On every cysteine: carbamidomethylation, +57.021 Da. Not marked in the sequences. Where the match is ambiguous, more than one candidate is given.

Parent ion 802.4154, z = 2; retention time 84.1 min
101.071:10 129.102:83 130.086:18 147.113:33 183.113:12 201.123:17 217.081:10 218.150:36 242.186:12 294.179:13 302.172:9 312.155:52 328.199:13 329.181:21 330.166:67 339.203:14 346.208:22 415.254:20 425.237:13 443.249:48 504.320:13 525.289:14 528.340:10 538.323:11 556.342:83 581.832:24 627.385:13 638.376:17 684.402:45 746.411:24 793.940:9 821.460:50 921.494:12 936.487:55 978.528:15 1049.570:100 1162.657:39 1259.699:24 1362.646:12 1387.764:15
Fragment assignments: 147.113 -> y(1); 294.179 -> y(2); 504.320 -> y(4); 1362.646 -> y(11); 242.186 -> b(2); 129.102 -> y(1)-H2O; 130.086 -> y(1)-NH3; 101.071 -> imm(Q)
Proposed peptide: LKSQWNNDNPLFK (confidence 0.90)
PTMs: none | Formula: C73H110N20O21 | Monoisotopic mass: 1602.8154 Da | Error: +0.5 ppm | Explained intensity: 18% | Bonds covered: 4 of 12 | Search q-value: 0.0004 | Species: Mus musculus | Precursor neutral mass: 1602.816 Da
Another precursor seems to contribute: ISEILLDHGAPIQAK/2 at m/z 802.95, with 201.123 -> b(2); 218.150 -> y(2); 330.166 -> b(3); 346.208 -> y(3); 443.249 -> b(4); 556.342 -> y(5); 627.385 -> y(6); 684.402 -> y(7); 821.460 -> y(8); 936.487 -> y(9); 978.528 -> b(9); 1049.570 -> y(10); 1162.657 -> y(11); 1259.699 -> b(12); 1387.764 -> b(13)

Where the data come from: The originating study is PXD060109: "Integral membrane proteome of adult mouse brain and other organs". The specimen is from Mus musculus. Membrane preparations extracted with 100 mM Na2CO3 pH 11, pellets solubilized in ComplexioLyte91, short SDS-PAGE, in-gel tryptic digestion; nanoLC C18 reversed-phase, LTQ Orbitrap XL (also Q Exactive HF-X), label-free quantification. Proteins were subjected to digestion with trypsin.